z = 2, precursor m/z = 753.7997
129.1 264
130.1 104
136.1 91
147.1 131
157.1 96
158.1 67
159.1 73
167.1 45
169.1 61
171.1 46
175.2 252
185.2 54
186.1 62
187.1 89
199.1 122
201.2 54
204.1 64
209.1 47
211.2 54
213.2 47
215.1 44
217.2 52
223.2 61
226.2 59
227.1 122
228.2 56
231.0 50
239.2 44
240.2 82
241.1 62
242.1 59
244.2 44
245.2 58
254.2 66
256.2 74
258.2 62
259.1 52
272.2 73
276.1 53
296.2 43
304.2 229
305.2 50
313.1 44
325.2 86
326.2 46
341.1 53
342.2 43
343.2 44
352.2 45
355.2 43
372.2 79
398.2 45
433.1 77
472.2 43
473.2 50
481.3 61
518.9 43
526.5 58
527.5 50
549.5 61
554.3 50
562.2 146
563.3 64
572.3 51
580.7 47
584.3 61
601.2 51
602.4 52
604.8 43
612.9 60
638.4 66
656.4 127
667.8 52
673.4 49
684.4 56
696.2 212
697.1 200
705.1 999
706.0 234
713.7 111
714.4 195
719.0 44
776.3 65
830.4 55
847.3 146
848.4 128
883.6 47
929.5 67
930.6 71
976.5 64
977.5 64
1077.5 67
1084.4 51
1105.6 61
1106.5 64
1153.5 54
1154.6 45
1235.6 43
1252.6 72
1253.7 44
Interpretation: RVS[+79.9663]FEMDEEER (very high, 99%)
Formula: C58H92N17O26PS | Precursor mass error: -0.6 ppm | Explained intensity: 35% | Backbone bonds with an ion: 6 of 10 | Source protein: MICOS complex subunit Mic25 (Chchd6, Q91VN4) | Precursor neutral mass: 1505.585 Da | Stretches of unproven order: R1-V2, F4-M6
Explained peaks: 129.1 a1 | 157.1 y1-H2O | 175.2 y1 | 239.2 b2-NH3 | 256.2 b2 | 304.2 y2 | 325.2 b3-H3PO4 | 472.2 b4-H3PO4 | 562.2 y4 | 563.3 y4 M+1 | 601.2 b5-H3PO4 | 705.1 precursor-H3PO4 2+ | 830.4 b6 | 847.3 b7-H3PO4 | 976.5 b8-H3PO4 | 1084.4 y8 | 1105.6 b9-H3PO4 | 1153.5 y9-H3PO4 | 1154.6 y9-H3PO4 M+1 | 1252.6 y10-H3PO4 | 1253.7 y10-H3PO4 M+1

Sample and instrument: The sample was taken from Mus musculus. Acquired on Orbitrap Fusion Lumos. Fragment tolerance: 0.5 m/z.